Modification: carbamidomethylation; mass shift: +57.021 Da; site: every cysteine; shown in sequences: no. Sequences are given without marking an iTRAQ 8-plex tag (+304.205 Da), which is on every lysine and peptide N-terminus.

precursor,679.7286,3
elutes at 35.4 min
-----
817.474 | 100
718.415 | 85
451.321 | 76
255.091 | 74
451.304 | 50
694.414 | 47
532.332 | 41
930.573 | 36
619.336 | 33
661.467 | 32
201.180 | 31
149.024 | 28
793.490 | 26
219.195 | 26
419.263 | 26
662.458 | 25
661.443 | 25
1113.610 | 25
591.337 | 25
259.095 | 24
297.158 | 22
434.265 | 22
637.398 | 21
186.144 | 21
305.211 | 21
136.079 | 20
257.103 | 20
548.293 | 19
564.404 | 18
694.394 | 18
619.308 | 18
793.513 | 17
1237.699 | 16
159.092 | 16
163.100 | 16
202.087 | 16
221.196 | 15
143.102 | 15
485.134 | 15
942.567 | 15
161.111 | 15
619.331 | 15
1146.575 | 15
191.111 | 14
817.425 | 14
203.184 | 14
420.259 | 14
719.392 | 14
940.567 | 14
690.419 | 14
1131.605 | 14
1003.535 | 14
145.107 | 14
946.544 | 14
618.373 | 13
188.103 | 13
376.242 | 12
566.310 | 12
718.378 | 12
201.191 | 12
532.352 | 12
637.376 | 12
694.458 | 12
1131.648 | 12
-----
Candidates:
#1 ENAVVINSIVGWK, probability 0.99
Molecular formula: C79[13C]14H153N23[15N]2O25; Explained intensity: 34%; From protein: Uncharacterized protein (Ahy_B05g076064, A0A444Z2V2); Protein positions: 337-349; Organism: Arachis hypogaea; Order not fixed by the main ion series: E1-N2, N7-S8
Ions assigned:
-----
817.474 | 100 b5
718.415 | 85 b4
451.321 | 76 y1
255.091 | 74 ?
451.304 | 50 ?
694.414 | 47 y3
532.332 | 41 ?
930.573 | 36 b6
619.336 | 33 b3
661.467 | 32 ?
201.180 | 31 ?
149.024 | 28 ?
793.490 | 26 y4
219.195 | 26 ?
419.263 | 26 ?
662.458 | 25 ?
661.443 | 25 ?
1113.610 | 25 b8-H2O
591.337 | 25 a3
259.095 | 24 ?
297.158 | 22 ?
434.265 | 22 ?
637.398 | 21 y2
186.144 | 21 ?
305.211 | 21 ?
136.079 | 20 ?
257.103 | 20 ?
548.293 | 19 b2
564.404 | 18 ?
694.394 | 18 ?
619.308 | 18 ?
793.513 | 17 ?
1237.699 | 16 ?
159.092 | 16 W immonium
163.100 | 16 ?
202.087 | 16 ?
221.196 | 15 ?
143.102 | 15 ?
485.134 | 15 ?
942.567 | 15 ?
161.111 | 15 ?
619.331 | 15 ?
1146.575 | 15 ?
191.111 | 14 ?
817.425 | 14 ?
203.184 | 14 ?
420.259 | 14 ?
719.392 | 14 ?
940.567 | 14 ?
690.419 | 14 ?
1131.605 | 14 ?
1003.535 | 14 ?
145.107 | 14 ?
946.544 | 14 ?
618.373 | 13 ?
188.103 | 13 ?
376.242 | 12 ?
566.310 | 12 ?
718.378 | 12 ?
201.191 | 12 ?
532.352 | 12 ?
637.376 | 12 ?
694.458 | 12 ?
1131.648 | 12 b8
-----

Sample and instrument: The origin of the sample is Arachis hypogaea. Experimental condition: run type: fraction series; material: shell; extract: high-pH reversed-phase peptide fraction; itraq channels: mixed treatment conditions. Protease: trypsin. The data come from TripleTOF 5600.